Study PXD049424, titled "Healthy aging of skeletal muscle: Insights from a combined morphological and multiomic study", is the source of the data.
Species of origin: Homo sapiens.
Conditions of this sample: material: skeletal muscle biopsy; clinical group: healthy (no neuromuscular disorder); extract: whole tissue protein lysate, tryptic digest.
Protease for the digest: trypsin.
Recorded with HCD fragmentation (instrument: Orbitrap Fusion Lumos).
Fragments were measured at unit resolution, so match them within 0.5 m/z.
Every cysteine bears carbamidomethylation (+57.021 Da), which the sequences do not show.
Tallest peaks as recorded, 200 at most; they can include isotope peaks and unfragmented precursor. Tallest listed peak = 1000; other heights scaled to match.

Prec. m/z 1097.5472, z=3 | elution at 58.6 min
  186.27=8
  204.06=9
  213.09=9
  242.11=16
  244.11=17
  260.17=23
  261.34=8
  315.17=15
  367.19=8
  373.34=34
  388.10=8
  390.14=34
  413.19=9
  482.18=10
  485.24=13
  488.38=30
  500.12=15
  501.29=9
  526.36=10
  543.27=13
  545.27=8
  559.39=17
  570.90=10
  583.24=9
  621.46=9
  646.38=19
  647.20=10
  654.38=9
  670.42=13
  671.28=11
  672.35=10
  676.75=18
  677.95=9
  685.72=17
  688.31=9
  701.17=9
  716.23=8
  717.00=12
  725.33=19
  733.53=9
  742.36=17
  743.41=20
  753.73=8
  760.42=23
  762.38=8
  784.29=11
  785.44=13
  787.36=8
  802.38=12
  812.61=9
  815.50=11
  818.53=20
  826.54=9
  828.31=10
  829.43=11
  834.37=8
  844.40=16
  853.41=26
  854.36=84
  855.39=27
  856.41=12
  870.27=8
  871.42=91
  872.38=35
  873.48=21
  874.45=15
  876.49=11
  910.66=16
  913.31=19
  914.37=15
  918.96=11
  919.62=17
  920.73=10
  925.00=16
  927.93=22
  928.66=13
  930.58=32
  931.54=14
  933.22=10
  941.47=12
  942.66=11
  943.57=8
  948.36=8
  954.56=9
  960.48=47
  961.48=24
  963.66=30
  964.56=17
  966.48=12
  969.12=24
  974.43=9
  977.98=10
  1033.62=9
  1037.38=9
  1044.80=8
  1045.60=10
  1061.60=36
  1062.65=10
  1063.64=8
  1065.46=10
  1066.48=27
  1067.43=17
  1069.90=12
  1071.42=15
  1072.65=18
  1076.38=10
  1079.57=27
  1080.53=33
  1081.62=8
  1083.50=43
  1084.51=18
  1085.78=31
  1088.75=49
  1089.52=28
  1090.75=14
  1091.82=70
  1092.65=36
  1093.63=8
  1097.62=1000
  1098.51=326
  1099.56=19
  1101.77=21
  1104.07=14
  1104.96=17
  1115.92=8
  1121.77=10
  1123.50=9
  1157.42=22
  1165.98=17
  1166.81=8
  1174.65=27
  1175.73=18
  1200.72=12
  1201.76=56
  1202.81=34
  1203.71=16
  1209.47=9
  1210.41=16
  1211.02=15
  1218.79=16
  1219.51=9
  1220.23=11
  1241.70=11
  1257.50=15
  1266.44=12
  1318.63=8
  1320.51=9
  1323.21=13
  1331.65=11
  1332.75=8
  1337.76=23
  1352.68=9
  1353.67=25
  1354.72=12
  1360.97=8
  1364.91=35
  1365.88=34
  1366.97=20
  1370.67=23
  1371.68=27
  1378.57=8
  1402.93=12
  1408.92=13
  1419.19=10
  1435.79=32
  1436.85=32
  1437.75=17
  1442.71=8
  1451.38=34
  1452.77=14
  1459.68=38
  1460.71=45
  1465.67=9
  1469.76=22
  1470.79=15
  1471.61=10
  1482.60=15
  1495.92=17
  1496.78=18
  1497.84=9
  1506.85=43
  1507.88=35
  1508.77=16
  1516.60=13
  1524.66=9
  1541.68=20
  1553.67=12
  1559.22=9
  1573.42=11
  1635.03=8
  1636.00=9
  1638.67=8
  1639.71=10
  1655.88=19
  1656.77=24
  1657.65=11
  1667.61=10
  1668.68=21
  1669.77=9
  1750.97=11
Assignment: QREEQAEPDGTEVADKAAYLQSLNSADLLK via the M+1 peak (leaning, 80%) / QREEQAEPDGTEVADKAAYLQ[Deamidated]SLNSADLLK (doubtful, 10%)
Observed mass: 3289.620 Da (M+1 peak)
Matched peaks for the leading candidate:
y2 260.17
y3 373.34
y4 488.38
b4 543.27
y5 559.39
b10²⁺ 570.90
b11²⁺ 621.46
y6 646.38
y6 M+1 647.20
b6-NH3 725.33
b6 742.36
y7-NH3 743.41
y7 760.42
b7-H2O 853.41
b7-NH3 854.36
b7-NH3 M+1 855.39
b7 871.42
b7 M+1 872.38
b17²⁺ 927.93
b18²⁺ 963.66
b9-H2O 1065.46
b9 1083.50
b9 M+1 1084.51
y10 1088.75
b20²⁺ 1101.77
b10-NH3 1123.50
y11 1201.76
y11 M+1 1202.81
y23²⁺ 1210.41
y12 1364.91
y12 M+1 1365.88
b12 1370.67
y13 1435.79
y13 M+1 1436.85
b13 1469.76
b13 M+1 1470.79
y14 1506.85
y14 M+1 1507.88
y15 1635.03
y15 M+1 1636.00